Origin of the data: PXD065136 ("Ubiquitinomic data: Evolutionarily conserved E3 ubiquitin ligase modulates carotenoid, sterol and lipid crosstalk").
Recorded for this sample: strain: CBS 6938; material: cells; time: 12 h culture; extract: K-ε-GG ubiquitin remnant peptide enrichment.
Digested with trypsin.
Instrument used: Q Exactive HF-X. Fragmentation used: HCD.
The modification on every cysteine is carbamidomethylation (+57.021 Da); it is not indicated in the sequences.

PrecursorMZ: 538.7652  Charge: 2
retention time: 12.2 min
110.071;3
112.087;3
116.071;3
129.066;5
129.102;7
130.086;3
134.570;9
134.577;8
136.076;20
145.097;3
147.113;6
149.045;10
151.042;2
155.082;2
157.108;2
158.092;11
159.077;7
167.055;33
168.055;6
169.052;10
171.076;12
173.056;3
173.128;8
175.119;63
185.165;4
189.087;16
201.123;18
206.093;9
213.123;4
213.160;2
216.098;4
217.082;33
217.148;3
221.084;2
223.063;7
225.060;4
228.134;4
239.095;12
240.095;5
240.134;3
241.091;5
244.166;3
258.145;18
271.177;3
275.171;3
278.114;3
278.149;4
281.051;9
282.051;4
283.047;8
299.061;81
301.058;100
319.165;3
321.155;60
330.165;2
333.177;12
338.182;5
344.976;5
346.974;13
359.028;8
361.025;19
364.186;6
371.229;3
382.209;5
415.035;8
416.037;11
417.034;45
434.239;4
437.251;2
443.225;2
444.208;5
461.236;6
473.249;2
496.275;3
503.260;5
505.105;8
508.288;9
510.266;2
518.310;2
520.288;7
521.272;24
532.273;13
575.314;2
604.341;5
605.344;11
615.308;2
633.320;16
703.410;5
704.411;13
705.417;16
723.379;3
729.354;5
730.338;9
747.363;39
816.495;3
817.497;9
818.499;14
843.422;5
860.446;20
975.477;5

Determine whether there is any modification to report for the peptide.
No, none to report.

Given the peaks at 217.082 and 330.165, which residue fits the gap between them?
The spacing of 113.083 matches leucine or isoleucine (L/I), whose residue mass is 113.084.

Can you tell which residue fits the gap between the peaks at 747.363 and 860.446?
The observed gap, 113.083, agrees with the residue mass of leucine or isoleucine (L/I), 113.084.

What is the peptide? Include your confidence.
TDINTAQGEK
P(correct): 99%

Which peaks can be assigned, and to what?
147.11 → y(1)
333.18 → y(3)
461.24 → y(4)
532.27 → y(5)
633.32 → y(6)
747.36 → y(7)
860.45 → y(8)
975.48 → y(9)
217.08 → b(2)
330.17 → b(3)
444.21 → b(4)
129.10 → y(1)-18
130.09 → y(1)-17
258.15 → y(2)-18
443.23 → y(4)-18
615.31 → y(6)-18
729.35 → y(7)-18
730.34 → y(7)-17
843.42 → y(8)-17
189.09 → a(2)

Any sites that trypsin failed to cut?
No missed sites.